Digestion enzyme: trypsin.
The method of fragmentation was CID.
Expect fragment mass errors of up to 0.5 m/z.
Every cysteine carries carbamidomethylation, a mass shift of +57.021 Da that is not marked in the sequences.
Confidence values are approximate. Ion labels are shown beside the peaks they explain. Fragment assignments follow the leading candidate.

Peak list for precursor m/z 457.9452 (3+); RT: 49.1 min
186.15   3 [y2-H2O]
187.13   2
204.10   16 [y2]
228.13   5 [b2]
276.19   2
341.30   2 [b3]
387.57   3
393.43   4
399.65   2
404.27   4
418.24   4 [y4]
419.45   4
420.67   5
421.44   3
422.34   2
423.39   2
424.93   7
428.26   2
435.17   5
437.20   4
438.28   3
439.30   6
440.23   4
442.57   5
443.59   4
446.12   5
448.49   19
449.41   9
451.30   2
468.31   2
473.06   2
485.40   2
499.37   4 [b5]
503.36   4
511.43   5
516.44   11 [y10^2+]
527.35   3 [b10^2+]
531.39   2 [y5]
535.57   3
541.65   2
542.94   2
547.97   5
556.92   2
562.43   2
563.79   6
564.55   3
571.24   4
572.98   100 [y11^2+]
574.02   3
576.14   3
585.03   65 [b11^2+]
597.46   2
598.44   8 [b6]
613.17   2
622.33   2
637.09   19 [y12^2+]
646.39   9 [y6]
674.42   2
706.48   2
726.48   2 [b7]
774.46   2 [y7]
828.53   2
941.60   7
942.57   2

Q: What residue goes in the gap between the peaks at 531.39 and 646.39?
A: The gap equals 115.00 and corresponds to aspartate (D), which has a residue mass of 115.03.

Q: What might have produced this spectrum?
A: VKLSAVKDIVDGK
ID confidence: very strong

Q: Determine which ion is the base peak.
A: The ion y11^2+ gives the peak at m/z 572.98; it corresponds to the last 11 residues (LSAVKDIVDGK), charge 2+.

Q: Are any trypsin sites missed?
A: 2 found, after K2 and K7.

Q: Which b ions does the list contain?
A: b2, b3, b5, b6, b7, b10 and b11.

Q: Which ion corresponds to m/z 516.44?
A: m/z 516.44 is labelled y10^2+, which refers to the last 10 residues (SAVKDIVDGK), charge 2+.